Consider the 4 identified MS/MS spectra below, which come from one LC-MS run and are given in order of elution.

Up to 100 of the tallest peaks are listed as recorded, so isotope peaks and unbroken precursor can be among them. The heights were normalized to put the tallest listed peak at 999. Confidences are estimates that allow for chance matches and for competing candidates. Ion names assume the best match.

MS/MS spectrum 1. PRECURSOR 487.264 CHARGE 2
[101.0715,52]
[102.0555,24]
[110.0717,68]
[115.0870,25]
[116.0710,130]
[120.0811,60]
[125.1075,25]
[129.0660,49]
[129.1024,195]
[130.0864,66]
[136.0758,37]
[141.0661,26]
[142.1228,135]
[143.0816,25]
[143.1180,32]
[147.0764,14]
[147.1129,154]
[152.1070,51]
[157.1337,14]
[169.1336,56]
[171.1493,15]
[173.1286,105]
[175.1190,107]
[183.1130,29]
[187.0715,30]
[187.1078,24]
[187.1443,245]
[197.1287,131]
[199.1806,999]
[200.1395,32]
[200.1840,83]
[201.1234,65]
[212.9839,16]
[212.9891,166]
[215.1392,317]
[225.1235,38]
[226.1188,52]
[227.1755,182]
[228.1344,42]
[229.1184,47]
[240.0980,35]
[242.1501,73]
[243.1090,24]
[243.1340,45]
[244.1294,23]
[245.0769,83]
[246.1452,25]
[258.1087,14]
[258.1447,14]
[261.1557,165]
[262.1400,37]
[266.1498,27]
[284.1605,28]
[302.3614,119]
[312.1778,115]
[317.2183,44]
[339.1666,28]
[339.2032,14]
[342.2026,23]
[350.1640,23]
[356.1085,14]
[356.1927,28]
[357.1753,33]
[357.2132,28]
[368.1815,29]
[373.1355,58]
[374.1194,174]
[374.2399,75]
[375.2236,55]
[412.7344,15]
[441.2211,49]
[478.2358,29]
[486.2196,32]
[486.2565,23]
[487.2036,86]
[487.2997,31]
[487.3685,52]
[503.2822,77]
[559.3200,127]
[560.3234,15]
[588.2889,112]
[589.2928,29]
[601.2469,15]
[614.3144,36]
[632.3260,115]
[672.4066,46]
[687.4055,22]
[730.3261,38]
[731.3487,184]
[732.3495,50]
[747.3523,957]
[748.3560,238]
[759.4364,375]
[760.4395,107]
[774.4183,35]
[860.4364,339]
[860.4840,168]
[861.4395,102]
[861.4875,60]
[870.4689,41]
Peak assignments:
- y1, 147.1129
- y2, 261.1557
- y3, 374.2399
- y4, 503.2822
- y5, 632.3260
- y6, 747.3523
- y7, 860.4364
- b2, 227.1755
- b3, 342.2026
- y1-H2O, 129.1024
- y1-NH3, 130.0864
- y2-NH3, 244.1294
- y3-NH3, 357.2132
- y5-H2O, 614.3144
- y6-NH3, 730.3261
- a2, 199.1806
- int DEQ[Deamidated]-H2O, 356.1085
- int Q[Deamidated]LN, 357.1753
- int DEQ[Deamidated], 374.1194
- int EQ[Deamidated]LN, 486.2196
- int IDEQ[Deamidated], 487.2036
- E immonium, 102.0555
- a2 isotope, 200.1840
- y6 isotope, 748.3560
- y7 isotope, 861.4395
Leading candidate: IIDEQ[Deamidated]LNK - fairly confident, 90% or IIDEQLN[Deamidated]K - doubtful, 10%

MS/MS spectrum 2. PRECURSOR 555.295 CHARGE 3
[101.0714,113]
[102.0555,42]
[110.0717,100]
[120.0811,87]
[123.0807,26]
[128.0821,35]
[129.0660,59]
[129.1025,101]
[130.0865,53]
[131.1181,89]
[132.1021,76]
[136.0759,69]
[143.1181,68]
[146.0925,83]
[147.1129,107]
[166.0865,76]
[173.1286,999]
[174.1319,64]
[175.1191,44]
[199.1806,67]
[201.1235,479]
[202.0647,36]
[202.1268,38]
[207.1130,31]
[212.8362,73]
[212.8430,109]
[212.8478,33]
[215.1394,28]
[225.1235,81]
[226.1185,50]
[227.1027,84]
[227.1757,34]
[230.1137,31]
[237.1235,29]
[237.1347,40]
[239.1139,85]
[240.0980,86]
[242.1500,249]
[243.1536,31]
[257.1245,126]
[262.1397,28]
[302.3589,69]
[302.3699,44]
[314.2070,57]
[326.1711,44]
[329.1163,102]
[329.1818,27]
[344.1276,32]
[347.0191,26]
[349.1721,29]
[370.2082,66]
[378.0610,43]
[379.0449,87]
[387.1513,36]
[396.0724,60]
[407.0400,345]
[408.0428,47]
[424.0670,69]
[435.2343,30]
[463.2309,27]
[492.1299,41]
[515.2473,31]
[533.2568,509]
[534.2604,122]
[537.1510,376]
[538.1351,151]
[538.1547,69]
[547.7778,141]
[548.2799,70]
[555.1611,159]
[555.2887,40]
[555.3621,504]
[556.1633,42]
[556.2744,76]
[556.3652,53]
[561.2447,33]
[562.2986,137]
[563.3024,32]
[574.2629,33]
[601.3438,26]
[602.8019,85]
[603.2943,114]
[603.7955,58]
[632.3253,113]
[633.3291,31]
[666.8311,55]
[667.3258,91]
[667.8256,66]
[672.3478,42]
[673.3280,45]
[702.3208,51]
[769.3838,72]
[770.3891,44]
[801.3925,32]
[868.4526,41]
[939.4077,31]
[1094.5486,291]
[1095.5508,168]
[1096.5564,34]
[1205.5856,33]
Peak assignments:
- y1, 147.1129
- y2, 262.1397
- y3, 349.1721
- y5, 533.2568
- y6, 632.3253
- y7, 769.3838
- y8, 868.4526
- y10, 1094.5486
- y10++, 547.7778
- b2, 201.1235
- b3, 314.2070
- y1-H2O, 129.1025
- y1-NH3, 130.0865
- y3-H2O++, 166.0865
- y5-H2O, 515.2473
- y11-NH3, 1205.5856
- y11-H2O++, 602.8019
- y11-NH3++, 603.2943
- y12-H2O++, 666.8311
- y12-NH3++, 667.3258
- a2, 173.1286
- int LI-CO, 199.1806
- int QP, 226.1185
- int PE, 227.1027
- int LI, 227.1757
- int VH, 237.1347
- int IQ, 242.1500
- int QQ, 257.1245
- int PEV, 326.1711
- int IQQ, 370.2082
- int PSSD, 387.1513
- int PEVH, 463.2309
- int PEVHV, 562.2986
- Q immonium, 101.0714
- E immonium, 102.0555
- H immonium, 110.0717
- a2 isotope, 174.1319
- b2 isotope, 202.1268
- int IQ isotope, 243.1536
- y5 isotope, 534.2604
- y10++ isotope, 548.2799
- int PEVHV isotope, 563.3024
- y11-NH3++ isotope, 603.7955
- y6 isotope, 633.3291
- y12-NH3++ isotope, 667.8256
- y7 isotope, 770.3891
- y10 isotope, 1095.5508
- y10 2nd isotope, 1096.5564
Leading candidate: SLIQQPEVHVPSSDK - confident, 99%

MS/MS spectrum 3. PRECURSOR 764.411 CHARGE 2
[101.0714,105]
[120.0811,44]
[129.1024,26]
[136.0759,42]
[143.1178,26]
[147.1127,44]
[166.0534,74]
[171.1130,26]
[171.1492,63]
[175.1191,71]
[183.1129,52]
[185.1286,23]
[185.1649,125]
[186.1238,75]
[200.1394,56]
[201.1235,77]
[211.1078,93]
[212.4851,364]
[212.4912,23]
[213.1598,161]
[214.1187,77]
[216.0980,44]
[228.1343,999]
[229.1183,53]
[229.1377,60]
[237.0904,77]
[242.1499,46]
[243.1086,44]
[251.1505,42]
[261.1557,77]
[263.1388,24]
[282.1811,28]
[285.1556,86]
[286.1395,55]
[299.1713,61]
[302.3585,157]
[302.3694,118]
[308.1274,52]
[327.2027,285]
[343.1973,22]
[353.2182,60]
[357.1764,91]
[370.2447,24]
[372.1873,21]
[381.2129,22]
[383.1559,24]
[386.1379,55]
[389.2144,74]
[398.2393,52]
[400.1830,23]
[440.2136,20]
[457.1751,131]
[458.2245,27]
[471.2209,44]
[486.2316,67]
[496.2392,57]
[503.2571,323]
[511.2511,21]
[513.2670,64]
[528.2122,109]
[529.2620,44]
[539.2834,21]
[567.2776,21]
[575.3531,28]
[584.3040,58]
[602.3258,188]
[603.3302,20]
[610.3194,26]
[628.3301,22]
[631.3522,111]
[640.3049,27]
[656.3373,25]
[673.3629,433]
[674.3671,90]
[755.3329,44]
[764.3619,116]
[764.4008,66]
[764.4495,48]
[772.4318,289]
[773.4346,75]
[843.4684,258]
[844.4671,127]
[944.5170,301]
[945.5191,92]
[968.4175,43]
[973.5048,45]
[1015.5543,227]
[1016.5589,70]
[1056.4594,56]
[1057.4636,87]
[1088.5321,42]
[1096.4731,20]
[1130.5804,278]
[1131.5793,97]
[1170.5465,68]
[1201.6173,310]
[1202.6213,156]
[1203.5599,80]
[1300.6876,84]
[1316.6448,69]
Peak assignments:
- y1, 147.1127
- y3, 261.1557
- y4, 389.2144
- y5, 503.2571
- y6, 602.3258
- y7, 673.3629
- y8, 772.4318
- y9, 843.4684
- y10, 944.5170
- y11, 1015.5543
- y12, 1130.5804
- y13, 1201.6173
- y14, 1300.6876
- b2, 228.1343
- b3, 327.2027
- b4, 398.2393
- b5, 513.2670
- b6, 584.3040
- y1-H2O, 129.1024
- y2-H2O, 186.1238
- y4-NH3, 372.1873
- y5-NH3, 486.2316
- y7-NH3, 656.3373
- b2-NH3, 211.1078
- b4-NH3, 381.2129
- b5-NH3, 496.2392
- b6-NH3, 567.2776
- a2, 200.1394
- a4, 370.2447
- int VA-CO, 143.1178
- int VA, 171.1130
- int NV, 214.1187
- int AVA, 242.1499
- int NQ, 243.1086
- int NVA, 285.1556
- int VAD, 286.1395
- int ATAV, 343.1973
- int VADA, 357.1764
- int NVAD, 400.1830
- Q immonium, 101.0714
- b2 isotope, 229.1377
- y6 isotope, 603.3302
- y7 isotope, 674.3671
- y8 isotope, 773.4346
- y9 isotope, 844.4671
- y10 isotope, 945.5191
- y11 isotope, 1016.5589
- y12 isotope, 1131.5793
- y13 isotope, 1202.6213
Leading candidate: LNVADATAVAVNQGGK - confident, 99%

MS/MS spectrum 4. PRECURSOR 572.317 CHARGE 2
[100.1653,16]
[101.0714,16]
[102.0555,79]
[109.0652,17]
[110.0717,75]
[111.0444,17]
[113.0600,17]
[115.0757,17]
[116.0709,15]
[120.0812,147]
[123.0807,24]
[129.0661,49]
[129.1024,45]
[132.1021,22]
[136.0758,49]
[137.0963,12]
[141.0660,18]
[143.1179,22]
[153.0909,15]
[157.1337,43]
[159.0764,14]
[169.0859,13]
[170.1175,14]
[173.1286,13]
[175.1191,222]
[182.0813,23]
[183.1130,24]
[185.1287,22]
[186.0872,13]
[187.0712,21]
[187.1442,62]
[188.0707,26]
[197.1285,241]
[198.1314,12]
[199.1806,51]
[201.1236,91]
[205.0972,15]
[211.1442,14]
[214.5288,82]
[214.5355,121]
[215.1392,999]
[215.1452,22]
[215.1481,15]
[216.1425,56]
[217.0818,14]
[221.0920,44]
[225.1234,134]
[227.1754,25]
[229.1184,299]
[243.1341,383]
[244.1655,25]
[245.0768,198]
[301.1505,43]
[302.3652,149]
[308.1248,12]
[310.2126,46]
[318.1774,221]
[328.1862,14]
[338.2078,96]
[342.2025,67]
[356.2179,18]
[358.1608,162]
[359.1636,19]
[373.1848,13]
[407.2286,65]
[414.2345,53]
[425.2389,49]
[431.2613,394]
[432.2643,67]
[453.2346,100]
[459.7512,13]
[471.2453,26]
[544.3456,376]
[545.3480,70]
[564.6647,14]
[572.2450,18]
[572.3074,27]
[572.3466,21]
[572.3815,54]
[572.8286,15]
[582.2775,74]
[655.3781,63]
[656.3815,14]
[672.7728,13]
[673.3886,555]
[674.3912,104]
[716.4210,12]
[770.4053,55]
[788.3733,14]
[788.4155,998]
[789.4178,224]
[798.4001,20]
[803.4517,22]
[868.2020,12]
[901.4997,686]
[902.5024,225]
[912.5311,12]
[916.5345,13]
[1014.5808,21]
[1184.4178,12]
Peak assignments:
- y1, 175.1191
- y2, 318.1774
- y3, 431.2613
- y4, 544.3456
- y5, 673.3886
- y6, 788.4155
- y7, 901.4997
- y8, 1014.5808
- b2, 243.1341
- b3, 356.2179
- b4, 471.2453
- y2-NH3, 301.1505
- y3-NH3, 414.2345
- y5-H2O, 655.3781
- y6-H2O, 770.4053
- b2-H2O, 225.1234
- b3-H2O, 338.2078
- b4-H2O, 453.2346
- b5-H2O, 582.2775
- a1, 102.0555
- a2, 215.1392
- int LL-CO, 199.1806
- int LD-CO, 201.1236
- int DE-CO, 217.0818
- int LL, 227.1754
- int LD, 229.1184
- int DE, 245.0768
- int LLD, 342.2025
- int LDE, 358.1608
- a2 isotope, 216.1425
- int LDE isotope, 359.1636
- y3 isotope, 432.2643
- y4 isotope, 545.3480
- y5-H2O isotope, 656.3815
- y5 isotope, 674.3912
- y6 isotope, 789.4178
- y7 isotope, 902.5024
Leading candidate: ELLDEILE[Methyl]R - fairly confident, 90%

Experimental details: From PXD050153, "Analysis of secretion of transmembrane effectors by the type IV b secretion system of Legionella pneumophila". Species of origin: Legionella pneumophila. The protease here was trypsin. Measured on Q Exactive (HCD).